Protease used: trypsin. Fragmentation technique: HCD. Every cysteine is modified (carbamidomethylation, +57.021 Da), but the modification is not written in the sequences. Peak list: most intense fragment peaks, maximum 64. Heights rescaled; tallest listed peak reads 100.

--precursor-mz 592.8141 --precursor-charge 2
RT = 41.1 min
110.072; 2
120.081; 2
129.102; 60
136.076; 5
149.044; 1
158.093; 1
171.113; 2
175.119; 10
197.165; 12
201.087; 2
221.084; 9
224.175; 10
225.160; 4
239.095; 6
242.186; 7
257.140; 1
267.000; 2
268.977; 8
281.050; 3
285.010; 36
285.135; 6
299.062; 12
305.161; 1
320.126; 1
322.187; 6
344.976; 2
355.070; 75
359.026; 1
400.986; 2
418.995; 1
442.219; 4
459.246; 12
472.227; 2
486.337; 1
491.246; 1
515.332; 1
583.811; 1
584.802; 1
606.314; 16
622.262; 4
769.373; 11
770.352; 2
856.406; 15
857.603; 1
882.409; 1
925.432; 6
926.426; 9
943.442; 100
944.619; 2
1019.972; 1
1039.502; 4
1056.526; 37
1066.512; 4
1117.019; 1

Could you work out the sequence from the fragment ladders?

At charge 2+, a precursor m/z of 592.8141 gives a neutral mass of 1183.614 Da.

The y series goes from the C-terminus, and its starting value is water plus a proton (19.018):
y1 175.119: +156.101 = R
y2 322.187: +147.068 = F
y3 459.246: +137.059 = H
y4 606.314: +147.068 = F
y5 769.373: +163.059 = Y
y6 856.406: +87.033 = S
y7 943.442: +87.036 = S
y8 1056.526: +113.084 = L/I
Whole peptide (MH+) minus the last y ion: 128.09 = K

Peptide: KLSSYFHFR | calculated mass: 1183.614 Da. The masses do not tell L from I, so that choice is not read from the ladders.

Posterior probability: 0.99
Peak labels: 110.072 [immonium H]; 120.081 [immonium F]; 136.076 [immonium Y]; 158.093 [y1-17]; 175.119 [y1]; 224.175 [b2-18]; 225.160 [b2-17]; 242.186 [b2]; 257.140 [int FH-28]; 285.135 [int FH]; 305.161 [y2-17]; 322.187 [y2]; 442.219 [y3-17]; 459.246 [y3]; 472.227 [y7^2]; 583.811 [prec-18^2]; 606.314 [y4]; 769.373 [y5]; 856.406 [y6]; 925.432 [y7-18]; 943.442 [y7]; 1039.502 [y8-17]; 1056.526 [y8]